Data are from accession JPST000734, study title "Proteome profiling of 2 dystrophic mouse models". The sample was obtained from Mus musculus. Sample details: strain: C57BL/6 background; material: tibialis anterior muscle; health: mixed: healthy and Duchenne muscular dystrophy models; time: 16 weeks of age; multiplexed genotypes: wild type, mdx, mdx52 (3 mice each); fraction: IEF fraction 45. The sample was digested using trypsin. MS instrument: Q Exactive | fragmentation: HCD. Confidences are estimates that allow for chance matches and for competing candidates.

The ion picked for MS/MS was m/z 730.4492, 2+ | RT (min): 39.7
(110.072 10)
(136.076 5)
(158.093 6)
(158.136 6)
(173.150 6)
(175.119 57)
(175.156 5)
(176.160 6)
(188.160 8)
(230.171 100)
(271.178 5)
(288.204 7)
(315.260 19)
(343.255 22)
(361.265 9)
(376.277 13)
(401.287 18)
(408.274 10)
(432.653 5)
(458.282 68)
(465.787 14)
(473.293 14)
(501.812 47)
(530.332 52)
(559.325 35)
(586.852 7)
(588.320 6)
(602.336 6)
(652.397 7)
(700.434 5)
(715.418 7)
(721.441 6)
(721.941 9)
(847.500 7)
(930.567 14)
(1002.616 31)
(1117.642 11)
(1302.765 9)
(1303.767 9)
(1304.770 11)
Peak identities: y1 = 175.119 | y2 = 288.204 | y3 = 401.287 | y4 = 530.332 | y6 = 1002.616 | y6(2+) = 501.812 | y7 = 1117.642 | y7(2+) = 559.325 | b1 = 343.255 | b2 = 458.282 | b4 = 930.567 | b4(2+) = 465.787 | b6(2+) = 586.852 | y1-17 = 158.093 | y2-17 = 271.178 | a1 = 315.260 | precursor-18(2+) = 721.441 | precursor-17(2+) = 721.941 | internal-N[+0.9840]K[+229.1629] = 473.293 | internal-N[+0.9840]K[+229.1629]D = 588.320 | internal-K[+229.1629]DE = 602.336 | internal-K[+229.1629]DEL = 715.418 | cleaved tag = 230.171
Leading candidate: [+229.1629]-IN[+0.9840]K[+229.1629]DELIR
Conf.: 99%
Modified residues: a TMT 6/10/11-plex tag on the N-terminus, deamidation on N2 and a TMT 6/10/11-plex tag on K3
Elemental formula: C59[13C]8H116N14[15N]2O19
Calculated mass: 1458.8812 Da
Mass error: +1.8 ppm
Matched intensity: 81%
Protein match: Titin (Ttn, A2ASS6)
Position in protein: 19642-19649